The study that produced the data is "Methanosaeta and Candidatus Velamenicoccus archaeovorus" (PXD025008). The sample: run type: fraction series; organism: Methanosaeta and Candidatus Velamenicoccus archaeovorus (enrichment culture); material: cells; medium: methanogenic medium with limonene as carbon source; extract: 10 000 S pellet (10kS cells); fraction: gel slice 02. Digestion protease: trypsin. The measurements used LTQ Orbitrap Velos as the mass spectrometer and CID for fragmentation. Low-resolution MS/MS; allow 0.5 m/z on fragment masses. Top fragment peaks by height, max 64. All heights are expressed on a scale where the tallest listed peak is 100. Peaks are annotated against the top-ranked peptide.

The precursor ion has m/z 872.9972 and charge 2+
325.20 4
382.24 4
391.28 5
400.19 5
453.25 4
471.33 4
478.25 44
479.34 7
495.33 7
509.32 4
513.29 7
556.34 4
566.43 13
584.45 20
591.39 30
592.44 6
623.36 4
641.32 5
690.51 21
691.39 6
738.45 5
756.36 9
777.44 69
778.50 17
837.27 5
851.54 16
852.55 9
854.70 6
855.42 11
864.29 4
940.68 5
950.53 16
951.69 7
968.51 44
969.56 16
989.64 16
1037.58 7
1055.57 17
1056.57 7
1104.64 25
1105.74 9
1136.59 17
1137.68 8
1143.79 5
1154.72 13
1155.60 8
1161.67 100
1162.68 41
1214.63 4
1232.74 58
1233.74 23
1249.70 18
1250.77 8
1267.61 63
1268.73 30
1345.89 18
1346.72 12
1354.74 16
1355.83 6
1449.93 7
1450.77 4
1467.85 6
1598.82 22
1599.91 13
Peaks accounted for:
y3 +LMK: 391.28
y4 +S: 478.25
y5 +L: 591.39
y6 +V: 690.51
y7 +S: 777.44
y9 +LV: 989.64
y10 +D: 1104.64
y11 +G: 1161.67
y12 +A: 1232.74
y13 +L: 1345.89
b5: 400.19
b6 +L: 513.29
b7 +A: 584.45
b8 +G: 641.32
b9 +D: 756.36
b11 +LV: 968.51
b12 +S: 1055.57
b13 +V: 1154.72
b14 +L: 1267.61
b15 +S: 1354.74
b16 +L: 1467.85
b17 +M: 1598.82
y11-H2O: 1143.79
y12-H2O: 1214.63
b5-H2O: 382.24
b7-H2O: 566.43
b8-H2O: 623.36
b9-H2O: 738.45
b10-H2O: 851.54
b11-H2O: 950.53
b12-H2O: 1037.58
b13-H2O: 1136.59
b14-H2O: 1249.70
b16-H2O: 1449.93
a7: 556.34
y4 iso1: 479.34
y5 iso1: 592.44
y6 iso1: 691.39
y7 iso1: 778.50
b10-H2O iso1: 852.55
b11-H2O iso1: 951.69
b11 iso1: 969.56
b12 iso1: 1056.57
y10 iso1: 1105.74
b13-H2O iso1: 1137.68
b13 iso1: 1155.60
y11 iso1: 1162.68
y12 iso1: 1233.74
b14-H2O iso1: 1250.77
b14 iso1: 1268.73
y13 iso1: 1346.72
b15 iso1: 1355.83
b16-H2O iso1: 1450.77
b17 iso1: 1599.91
Suggested sequence: GSAALLAGDLVSVLSLMK (confidence 99%)
Precursor mass error: -0.3 ppm; Bond coverage: 12 of 17; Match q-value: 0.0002; Measured neutral mass: 1743.980 Da; Stretches of unproven order: G1-L5, L10-V11